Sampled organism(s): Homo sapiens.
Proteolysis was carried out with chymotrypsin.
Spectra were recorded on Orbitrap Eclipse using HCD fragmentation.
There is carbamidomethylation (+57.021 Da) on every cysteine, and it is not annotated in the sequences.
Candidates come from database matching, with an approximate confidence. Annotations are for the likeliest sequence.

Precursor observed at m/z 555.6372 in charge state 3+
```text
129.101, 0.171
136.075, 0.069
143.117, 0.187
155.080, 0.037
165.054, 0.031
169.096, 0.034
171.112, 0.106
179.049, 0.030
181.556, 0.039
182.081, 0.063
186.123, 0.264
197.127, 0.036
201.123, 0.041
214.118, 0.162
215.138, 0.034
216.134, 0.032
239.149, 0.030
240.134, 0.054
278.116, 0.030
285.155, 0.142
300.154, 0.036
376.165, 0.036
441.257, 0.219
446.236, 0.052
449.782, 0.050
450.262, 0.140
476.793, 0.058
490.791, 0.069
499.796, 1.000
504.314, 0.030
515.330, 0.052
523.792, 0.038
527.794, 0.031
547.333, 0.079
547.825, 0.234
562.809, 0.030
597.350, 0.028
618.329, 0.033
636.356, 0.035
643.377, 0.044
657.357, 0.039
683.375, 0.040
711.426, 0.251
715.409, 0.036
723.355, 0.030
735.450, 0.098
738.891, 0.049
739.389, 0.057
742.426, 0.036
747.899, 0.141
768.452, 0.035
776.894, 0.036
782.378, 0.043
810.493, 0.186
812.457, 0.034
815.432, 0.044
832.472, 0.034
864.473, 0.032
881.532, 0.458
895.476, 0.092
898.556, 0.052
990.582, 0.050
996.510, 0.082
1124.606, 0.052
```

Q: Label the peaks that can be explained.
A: 182.081 = y1, 782.378 = y6, 895.476 = y7, 996.510 = y8, 1124.606 = y9, 562.809 = y9²⁺, 683.375 = y11²⁺, 747.899 = y12²⁺, 171.112 = b2, 300.154 = b3, 742.426 = b13²⁺, 618.329 = y10-NH3²⁺, 738.891 = y12-H2O²⁺, 739.389 = y12-NH3²⁺, 143.117 = a2, 136.075 = imm. Y

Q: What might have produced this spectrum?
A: AVELQKTISRDNKY
How sure: confident, 99%
Probably mixed in: NVAVGRAGRVL, charge 2, m/z 556.34; its peaks: 214.118 = b2, 285.155 = b3, 515.330 = y5, 597.350 = b6, 898.556 = y9